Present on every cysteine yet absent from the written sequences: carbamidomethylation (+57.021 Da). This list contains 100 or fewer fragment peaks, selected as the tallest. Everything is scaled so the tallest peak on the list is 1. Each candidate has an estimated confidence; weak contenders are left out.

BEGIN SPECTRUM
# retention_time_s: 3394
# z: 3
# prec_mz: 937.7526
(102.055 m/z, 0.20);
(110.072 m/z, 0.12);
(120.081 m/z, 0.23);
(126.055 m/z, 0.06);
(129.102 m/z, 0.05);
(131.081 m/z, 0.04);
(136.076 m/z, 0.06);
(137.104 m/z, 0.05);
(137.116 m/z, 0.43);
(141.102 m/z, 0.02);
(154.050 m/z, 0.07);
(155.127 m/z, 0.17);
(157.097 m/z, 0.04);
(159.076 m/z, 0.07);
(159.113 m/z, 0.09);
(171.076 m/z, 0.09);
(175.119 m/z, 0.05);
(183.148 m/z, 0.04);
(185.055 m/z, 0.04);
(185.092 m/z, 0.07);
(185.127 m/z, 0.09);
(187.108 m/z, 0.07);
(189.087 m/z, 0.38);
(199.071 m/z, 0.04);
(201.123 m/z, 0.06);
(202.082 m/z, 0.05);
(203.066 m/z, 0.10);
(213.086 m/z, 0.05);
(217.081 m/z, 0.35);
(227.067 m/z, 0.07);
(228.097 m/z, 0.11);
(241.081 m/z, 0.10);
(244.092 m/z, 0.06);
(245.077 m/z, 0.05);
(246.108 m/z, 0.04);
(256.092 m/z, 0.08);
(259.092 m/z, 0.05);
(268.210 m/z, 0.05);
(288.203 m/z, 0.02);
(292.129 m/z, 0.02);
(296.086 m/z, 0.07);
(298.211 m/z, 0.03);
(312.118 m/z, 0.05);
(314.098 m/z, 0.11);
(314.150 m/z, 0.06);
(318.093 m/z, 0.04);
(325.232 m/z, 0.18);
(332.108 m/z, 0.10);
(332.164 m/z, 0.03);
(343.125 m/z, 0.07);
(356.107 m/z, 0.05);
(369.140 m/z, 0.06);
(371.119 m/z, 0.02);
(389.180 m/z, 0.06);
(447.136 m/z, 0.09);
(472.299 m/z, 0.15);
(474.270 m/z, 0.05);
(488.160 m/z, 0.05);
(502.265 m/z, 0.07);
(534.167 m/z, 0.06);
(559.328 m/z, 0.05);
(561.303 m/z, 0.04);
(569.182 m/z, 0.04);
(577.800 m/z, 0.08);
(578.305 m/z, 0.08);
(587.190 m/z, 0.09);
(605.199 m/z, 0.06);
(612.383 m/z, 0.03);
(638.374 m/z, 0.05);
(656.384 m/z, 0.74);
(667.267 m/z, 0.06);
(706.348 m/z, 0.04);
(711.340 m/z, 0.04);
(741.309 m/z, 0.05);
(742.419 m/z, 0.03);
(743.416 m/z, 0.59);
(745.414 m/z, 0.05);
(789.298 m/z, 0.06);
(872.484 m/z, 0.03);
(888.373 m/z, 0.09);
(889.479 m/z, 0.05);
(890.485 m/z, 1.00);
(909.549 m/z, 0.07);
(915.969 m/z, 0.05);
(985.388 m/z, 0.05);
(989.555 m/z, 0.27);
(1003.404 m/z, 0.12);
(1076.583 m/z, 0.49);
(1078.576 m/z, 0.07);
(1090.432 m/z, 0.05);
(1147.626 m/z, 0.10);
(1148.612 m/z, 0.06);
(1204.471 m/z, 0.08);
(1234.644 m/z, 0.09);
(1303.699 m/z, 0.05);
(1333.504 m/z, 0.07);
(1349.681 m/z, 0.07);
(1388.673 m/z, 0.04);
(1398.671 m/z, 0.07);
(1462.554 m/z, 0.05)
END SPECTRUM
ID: SEDDSAK(+8)FDSNEEDSASVFSPSFGLK(+8), probability 0.99
Mods: a heavy SILAC label on K7 and a heavy SILAC label on K26
Chemical formula: C107[13C]12H175N25[15N]4O49
Monoisotopic mass: 2810.2377 Da
Precursor error: -0.6 ppm
Share of listed intensity explained: 78%
Bonds covered: 24 of 25
Protein match: DNA topoisomerase 2-beta (TOP2B, Q02880)
Location: 1457-1482
Taxon: Homo sapiens
Observed mass: 2810.236 Da
Order not shown by the fragments: S1-E2
Ions assigned:
y8+ 890.485
y6+ 656.384
y7+ 743.416
y10+ 1076.583
y1-H2O+ 137.116
a2+ 189.087
b2+ 217.081
y9+ 989.555
imm(F) 120.081
imm(E) 102.055
y3+ 325.232
y1+ 155.127
y4+ 472.299
b9+ 1003.404
b3-H2O+ 314.098
internal SAS-H2O 228.097
y11+ 1147.626
internal DS 203.066
b3+ 332.108
internal EE-H2O 241.081
internal SV-CO 159.113
b6-H2O+ 587.190
b4+ 447.136
b8+ 888.373
y12+ 1234.644
b11+ 1204.471
internal SV 187.108
b12+ 1333.504
internal SA 159.076
y13+ 1349.681
internal ED-H2O 227.067
internal PSFGL 502.265
internal SP 185.092
internal NE 244.092
b6+ 605.199
b5+ 534.167
internal PSFG 389.180
b12++ 667.267
b14++ 789.298
y6-H2O+ 638.374
y5+ 559.328
b10+ 1090.432
internal SN 202.082
b7+ 741.309
y2+ 268.210
internal ED 245.077
b13+ 1462.554
internal EE 259.092
internal NEED 488.160
b9-H2O+ 985.388
b2-H2O+ 199.071
internal DS-H2O 185.055
internal SA-CO 131.081
internal DDS 318.093
internal SP-CO 157.097
internal SAS 246.108
y8-H2O+ 872.484
internal SFG 292.129

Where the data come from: Organism of origin: Homo sapiens. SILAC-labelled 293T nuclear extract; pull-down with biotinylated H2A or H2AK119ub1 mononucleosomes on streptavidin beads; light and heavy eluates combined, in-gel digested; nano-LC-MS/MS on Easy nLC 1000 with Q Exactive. Recorded for this sample: strain: HEK293T; material: nuclear extract pull-down; extract: mononucleosome pull-down, in-gel digest; bait: H2AK119ub1 mononucleosome and unmodified H2A mononucleosome mixed. Peptides were generated by digestion with trypsin. Instrument = Q Exactive; fragmentation = HCD.